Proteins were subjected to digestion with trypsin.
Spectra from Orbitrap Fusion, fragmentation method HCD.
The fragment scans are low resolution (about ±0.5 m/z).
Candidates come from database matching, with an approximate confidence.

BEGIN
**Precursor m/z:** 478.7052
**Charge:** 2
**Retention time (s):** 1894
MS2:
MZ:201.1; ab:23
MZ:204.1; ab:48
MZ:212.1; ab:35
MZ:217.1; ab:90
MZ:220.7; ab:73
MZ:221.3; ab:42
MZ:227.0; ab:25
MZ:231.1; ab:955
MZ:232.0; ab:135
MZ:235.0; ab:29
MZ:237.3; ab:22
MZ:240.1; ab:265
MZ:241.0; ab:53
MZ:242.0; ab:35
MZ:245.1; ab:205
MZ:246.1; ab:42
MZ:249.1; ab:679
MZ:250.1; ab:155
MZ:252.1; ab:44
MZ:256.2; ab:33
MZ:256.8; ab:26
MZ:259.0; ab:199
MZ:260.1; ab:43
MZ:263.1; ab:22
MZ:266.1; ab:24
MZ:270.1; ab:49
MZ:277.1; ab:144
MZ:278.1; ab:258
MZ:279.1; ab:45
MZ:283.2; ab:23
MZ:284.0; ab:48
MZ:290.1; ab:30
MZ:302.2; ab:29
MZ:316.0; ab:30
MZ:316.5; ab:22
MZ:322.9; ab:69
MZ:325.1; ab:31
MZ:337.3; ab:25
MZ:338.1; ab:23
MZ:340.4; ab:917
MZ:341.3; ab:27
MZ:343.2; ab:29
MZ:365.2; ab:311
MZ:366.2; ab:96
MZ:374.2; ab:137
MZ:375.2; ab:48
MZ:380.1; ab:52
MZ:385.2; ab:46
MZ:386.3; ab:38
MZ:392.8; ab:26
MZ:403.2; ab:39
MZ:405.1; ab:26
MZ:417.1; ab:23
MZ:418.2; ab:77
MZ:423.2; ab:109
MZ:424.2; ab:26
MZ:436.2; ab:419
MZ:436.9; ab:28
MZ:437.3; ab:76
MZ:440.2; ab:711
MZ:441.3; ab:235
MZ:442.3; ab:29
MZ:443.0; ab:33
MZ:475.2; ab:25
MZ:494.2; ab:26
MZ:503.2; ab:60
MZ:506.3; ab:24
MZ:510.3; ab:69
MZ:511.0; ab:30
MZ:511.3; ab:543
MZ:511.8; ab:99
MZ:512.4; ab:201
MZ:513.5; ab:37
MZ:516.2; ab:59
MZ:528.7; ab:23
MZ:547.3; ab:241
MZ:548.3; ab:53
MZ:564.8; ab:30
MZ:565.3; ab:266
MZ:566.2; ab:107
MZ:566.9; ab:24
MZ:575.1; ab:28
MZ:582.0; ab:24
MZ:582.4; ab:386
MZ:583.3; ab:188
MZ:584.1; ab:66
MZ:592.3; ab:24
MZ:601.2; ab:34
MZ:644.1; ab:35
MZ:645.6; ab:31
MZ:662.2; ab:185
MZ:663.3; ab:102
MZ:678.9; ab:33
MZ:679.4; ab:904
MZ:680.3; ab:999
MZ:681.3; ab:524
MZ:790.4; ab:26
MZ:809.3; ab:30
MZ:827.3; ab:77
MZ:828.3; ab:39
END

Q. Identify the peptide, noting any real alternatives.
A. EFDEASMK
Assignment confidence: 99%

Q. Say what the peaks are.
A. y2 = 278.1, y3 = 365.2, y4 = 436.2, y5 = 565.3, y6 = 680.3, y7 = 827.3, b2 = 277.1, b5 = 592.3, y4-18 = 418.2, y5-18 = 547.3, b2-18 = 259.0, b3-18 = 374.2, b4-18 = 503.2, a2 = 249.1, y6-18 or b6-17 = 662.2, y3 isotope = 366.2, b3-18 isotope = 375.2, y5 isotope = 566.2, y6 isotope = 681.3, y7 isotope = 828.3

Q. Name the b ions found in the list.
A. b2 and b5.

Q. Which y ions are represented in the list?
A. y2, y3, y4, y5, y6 and y7.

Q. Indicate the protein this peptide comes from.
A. Phosphoribosylaminoimidazole-succinocarboxamide synthase, chloroplastic (PUR7, P38025), residues 262 to 269 (not unique: other genes encoding it, 1).